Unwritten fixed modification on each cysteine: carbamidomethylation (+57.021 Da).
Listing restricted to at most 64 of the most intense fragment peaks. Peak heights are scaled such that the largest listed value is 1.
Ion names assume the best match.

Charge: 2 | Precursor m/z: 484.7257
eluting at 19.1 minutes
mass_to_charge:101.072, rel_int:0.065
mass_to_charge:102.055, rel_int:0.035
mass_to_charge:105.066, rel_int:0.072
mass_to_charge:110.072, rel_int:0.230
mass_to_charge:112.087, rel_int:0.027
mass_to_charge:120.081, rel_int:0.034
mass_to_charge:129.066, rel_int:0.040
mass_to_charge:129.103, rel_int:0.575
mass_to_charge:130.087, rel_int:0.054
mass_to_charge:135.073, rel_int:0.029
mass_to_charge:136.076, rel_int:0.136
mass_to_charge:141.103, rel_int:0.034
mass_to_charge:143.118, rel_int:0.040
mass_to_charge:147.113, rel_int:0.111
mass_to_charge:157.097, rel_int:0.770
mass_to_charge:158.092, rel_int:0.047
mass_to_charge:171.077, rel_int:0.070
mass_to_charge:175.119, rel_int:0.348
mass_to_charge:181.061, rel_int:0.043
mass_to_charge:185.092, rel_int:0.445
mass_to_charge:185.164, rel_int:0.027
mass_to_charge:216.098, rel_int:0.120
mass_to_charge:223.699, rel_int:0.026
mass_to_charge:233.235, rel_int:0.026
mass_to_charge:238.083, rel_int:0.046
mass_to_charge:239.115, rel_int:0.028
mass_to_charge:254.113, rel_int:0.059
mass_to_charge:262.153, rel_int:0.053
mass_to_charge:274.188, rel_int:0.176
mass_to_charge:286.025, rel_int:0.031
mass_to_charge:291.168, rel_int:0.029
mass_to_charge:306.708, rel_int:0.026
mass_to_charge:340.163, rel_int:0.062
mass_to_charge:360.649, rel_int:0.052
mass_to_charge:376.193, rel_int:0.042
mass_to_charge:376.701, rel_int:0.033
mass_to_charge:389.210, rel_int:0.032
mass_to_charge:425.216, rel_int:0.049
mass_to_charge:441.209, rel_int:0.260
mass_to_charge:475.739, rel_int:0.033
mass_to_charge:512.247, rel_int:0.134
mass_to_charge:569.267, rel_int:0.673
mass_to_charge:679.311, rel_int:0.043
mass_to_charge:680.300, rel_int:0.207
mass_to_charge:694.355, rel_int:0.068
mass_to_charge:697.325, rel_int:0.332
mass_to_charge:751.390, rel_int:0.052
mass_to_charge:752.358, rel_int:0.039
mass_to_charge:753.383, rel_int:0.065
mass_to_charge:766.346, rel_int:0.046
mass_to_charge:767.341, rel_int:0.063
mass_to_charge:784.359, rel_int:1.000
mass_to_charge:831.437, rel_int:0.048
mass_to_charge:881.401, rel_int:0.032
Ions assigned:
y7: 784.359
a2: 157.097
y5: 569.267
b2: 185.092
y1: 175.119
y6: 697.325
y8^2: 441.209
y6-17: 680.300
Imm-Y: 136.076
y4: 512.247
int SQ: 216.098
Imm-Q: 101.072
y7-17: 767.341
y6-18^2: 340.163
b3-18: 254.113
y2: 262.153
y3: 425.216
y1-17: 158.092
y7-18: 766.346
y6-18: 679.311
y8: 881.401
Imm-R-17: 112.087
Top hit: SPSQGSYSR (high, 99%)
Elemental formula: C39H61N13O16
Error: +1.0 ppm
Share of listed intensity explained: 69%
Protein match: Pleckstrin homology domain-containing family A member 6 (PLEKHA6, Q9Y2H5)
Organism: Homo sapiens
Observed mass: 967.437 Da

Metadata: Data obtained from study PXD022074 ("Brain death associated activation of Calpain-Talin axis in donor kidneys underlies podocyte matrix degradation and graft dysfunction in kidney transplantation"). The analysed material came from Homo sapiens. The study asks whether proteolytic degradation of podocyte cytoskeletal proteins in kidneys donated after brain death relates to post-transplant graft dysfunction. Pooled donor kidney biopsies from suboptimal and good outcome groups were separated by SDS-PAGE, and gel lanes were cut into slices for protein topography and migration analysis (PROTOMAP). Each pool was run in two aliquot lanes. The sample: run type: fraction series; material: kidney cortex biopsy, pooled; fraction: gel slice 06. Digestion: trypsin. Acquisition instrument: Q Exactive HF.